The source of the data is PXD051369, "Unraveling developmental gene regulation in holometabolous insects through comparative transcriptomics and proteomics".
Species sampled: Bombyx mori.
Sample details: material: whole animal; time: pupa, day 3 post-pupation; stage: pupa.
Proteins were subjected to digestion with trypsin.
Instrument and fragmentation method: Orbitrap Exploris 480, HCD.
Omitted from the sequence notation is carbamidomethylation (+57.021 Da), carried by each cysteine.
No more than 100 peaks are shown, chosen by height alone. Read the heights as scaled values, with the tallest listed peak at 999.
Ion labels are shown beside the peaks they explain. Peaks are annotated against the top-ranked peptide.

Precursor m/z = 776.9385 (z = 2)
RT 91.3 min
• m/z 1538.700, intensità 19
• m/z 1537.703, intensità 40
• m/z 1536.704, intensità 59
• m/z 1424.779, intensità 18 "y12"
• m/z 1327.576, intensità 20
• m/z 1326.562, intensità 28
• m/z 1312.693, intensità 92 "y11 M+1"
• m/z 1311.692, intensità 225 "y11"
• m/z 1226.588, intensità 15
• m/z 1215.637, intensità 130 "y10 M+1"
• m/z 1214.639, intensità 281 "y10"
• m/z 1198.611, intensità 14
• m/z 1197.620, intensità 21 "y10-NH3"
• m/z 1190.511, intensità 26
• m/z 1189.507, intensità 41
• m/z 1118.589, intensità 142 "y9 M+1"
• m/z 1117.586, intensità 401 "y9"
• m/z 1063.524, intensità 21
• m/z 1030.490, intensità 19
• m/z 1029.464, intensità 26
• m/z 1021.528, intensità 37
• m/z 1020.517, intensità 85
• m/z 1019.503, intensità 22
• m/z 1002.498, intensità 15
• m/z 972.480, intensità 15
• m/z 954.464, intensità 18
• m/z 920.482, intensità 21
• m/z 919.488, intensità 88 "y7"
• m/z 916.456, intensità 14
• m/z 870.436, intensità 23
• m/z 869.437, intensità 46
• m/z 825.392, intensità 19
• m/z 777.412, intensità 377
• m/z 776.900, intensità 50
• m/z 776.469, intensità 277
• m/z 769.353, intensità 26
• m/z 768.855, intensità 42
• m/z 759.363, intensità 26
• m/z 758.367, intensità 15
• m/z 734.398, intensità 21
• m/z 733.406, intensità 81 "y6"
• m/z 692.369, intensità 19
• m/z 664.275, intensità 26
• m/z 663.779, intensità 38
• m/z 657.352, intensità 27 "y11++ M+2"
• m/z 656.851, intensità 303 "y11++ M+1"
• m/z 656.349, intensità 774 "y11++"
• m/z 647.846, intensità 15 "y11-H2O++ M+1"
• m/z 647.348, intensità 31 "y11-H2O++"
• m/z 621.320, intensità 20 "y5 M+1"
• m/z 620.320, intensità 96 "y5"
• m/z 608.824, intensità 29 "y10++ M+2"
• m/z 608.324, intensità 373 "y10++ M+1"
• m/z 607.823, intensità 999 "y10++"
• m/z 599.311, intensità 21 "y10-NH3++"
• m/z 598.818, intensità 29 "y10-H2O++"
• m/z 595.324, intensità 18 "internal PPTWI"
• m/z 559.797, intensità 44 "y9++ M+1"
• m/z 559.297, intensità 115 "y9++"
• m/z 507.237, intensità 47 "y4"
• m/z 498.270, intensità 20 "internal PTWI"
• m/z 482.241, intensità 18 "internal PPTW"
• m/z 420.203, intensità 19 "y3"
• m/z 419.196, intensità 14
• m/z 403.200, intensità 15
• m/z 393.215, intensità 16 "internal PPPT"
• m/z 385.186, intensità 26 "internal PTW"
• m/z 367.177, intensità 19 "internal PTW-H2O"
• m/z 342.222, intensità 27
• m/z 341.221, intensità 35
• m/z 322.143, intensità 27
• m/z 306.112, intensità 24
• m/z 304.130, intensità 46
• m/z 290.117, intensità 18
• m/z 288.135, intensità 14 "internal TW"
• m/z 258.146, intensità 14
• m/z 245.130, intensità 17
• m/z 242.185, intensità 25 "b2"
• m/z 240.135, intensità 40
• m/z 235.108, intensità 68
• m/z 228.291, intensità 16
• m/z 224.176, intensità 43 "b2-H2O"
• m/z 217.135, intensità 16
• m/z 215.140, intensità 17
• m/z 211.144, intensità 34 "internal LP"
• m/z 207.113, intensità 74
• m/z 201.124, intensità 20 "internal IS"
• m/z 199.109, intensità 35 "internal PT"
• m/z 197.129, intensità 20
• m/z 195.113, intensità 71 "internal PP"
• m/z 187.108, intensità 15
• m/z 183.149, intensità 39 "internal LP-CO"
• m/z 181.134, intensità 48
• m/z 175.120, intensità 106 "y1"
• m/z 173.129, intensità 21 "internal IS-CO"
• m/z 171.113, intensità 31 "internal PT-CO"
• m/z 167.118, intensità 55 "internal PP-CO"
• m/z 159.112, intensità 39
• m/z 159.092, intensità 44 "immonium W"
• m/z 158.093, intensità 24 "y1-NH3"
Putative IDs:
1. KLPPPTWIISMNR	firm, 99%
Chemical formula: C72H117N19O17S
Mass error: +1.9 ppm
Explained intensity: 70%
Probably mixed in: YASVGSILPIHCCPPEELER [z=3] - 235.108 -> b2; 322.143 -> b3; 869.437 -> y7; 1029.464 -> y8; 1189.507 -> y9; 1326.562 -> y10; 1536.704 -> y12